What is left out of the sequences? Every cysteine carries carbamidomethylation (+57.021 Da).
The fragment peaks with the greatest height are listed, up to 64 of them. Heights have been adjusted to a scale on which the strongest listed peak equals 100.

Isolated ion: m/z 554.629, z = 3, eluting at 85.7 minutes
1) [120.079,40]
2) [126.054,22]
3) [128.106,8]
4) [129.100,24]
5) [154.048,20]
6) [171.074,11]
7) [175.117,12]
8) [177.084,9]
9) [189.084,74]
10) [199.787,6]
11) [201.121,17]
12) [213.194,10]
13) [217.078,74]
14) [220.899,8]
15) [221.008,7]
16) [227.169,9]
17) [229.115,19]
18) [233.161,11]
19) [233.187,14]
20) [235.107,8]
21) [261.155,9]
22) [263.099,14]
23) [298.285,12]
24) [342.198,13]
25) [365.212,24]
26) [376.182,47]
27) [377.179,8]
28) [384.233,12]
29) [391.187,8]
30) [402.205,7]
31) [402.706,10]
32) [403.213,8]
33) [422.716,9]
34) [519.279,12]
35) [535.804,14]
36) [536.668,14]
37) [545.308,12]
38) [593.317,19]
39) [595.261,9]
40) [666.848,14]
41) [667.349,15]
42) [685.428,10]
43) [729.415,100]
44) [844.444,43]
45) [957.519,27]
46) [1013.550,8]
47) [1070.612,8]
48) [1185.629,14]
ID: SELFDLLDPLKSER - 99%
Mods: none | Elemental formula: C74H120N18O25 | Calculated mass: 1660.8672 Da | Bonds covered: 10 of 13 | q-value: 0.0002 | Observed mass: 1660.865 Da | Residues the ladder does not order: S1-E2, P9-L10, S12-E13
Identified fragments:
1) [120.079,40] = imm(F)
2) [126.054,22] = unassigned
3) [128.106,8] = unassigned
4) [129.100,24] = unassigned
5) [154.048,20] = unassigned
6) [171.074,11] = unassigned
7) [175.117,12] = y1
8) [177.084,9] = unassigned
9) [189.084,74] = a2
10) [199.787,6] = unassigned
11) [201.121,17] = internal-DL-CO
12) [213.194,10] = unassigned
13) [217.078,74] = b2
14) [220.899,8] = unassigned
15) [221.008,7] = unassigned
16) [227.169,9] = unassigned
17) [229.115,19] = internal-DL
18) [233.161,11] = internal-LF-CO
19) [233.187,14] = unassigned
20) [235.107,8] = unassigned
21) [261.155,9] = internal-LF
22) [263.099,14] = internal-FD
23) [298.285,12] = unassigned
24) [342.198,13] = internal-DLL
25) [365.212,24] = y6++
26) [376.182,47] = internal-LFD
27) [377.179,8] = unassigned
28) [384.233,12] = unassigned
29) [391.187,8] = y3
30) [402.205,7] = unassigned
31) [402.706,10] = unassigned
32) [403.213,8] = unassigned
33) [422.716,9] = y7++
34) [519.279,12] = y4
35) [535.804,14] = y9++
36) [536.668,14] = unassigned
37) [545.308,12] = unassigned
38) [593.317,19] = y10++
39) [595.261,9] = unassigned
40) [666.848,14] = y11++
41) [667.349,15] = y11++ isotope
42) [685.428,10] = unassigned
43) [729.415,100] = y6
44) [844.444,43] = y7
45) [957.519,27] = y8
46) [1013.550,8] = unassigned
47) [1070.612,8] = y9
48) [1185.629,14] = y10

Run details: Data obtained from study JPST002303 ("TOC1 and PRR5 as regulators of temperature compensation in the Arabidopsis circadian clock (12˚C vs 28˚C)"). The analysed material came from Arabidopsis thaliana. The protease here was trypsin. Spectra were recorded on Orbitrap Exploris 480 using HCD fragmentation.